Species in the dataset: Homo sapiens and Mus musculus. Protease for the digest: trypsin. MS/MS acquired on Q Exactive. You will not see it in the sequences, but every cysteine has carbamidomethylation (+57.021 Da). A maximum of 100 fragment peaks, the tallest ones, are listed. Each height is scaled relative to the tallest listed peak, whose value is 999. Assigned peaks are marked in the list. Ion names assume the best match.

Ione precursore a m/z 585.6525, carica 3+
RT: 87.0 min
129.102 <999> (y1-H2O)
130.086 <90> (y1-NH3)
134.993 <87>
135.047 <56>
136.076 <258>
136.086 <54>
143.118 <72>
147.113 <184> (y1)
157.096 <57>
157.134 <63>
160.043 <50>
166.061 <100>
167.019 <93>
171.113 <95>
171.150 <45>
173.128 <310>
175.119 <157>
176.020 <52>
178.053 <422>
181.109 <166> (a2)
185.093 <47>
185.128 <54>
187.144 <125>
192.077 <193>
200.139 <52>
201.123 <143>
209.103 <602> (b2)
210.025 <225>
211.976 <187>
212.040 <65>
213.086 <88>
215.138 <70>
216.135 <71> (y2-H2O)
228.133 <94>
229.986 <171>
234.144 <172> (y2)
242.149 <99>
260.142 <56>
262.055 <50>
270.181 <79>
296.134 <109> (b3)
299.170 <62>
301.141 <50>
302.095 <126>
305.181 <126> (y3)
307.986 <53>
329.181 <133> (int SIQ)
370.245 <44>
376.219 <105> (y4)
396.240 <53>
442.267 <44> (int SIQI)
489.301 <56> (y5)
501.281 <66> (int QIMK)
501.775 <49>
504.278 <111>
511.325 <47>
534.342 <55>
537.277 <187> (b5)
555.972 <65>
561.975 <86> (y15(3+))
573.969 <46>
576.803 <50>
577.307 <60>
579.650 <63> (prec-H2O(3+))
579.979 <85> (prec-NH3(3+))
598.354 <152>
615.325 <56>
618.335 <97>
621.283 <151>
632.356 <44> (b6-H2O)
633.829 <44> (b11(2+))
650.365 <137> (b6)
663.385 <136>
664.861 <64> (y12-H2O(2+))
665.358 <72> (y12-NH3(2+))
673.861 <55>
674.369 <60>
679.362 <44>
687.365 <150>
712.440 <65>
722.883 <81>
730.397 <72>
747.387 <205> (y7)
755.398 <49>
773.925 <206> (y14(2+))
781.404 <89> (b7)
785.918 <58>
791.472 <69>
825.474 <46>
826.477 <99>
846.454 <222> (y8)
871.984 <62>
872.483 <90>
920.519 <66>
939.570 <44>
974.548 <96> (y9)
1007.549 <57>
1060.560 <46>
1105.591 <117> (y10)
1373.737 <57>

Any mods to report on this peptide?
No reportable modification.

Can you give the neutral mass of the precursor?
M = (m/z − 1.00728) × 3 = 1753.936 Da.

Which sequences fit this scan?
AHSIQIMKVEEIAASK
Confidence: confident, 99%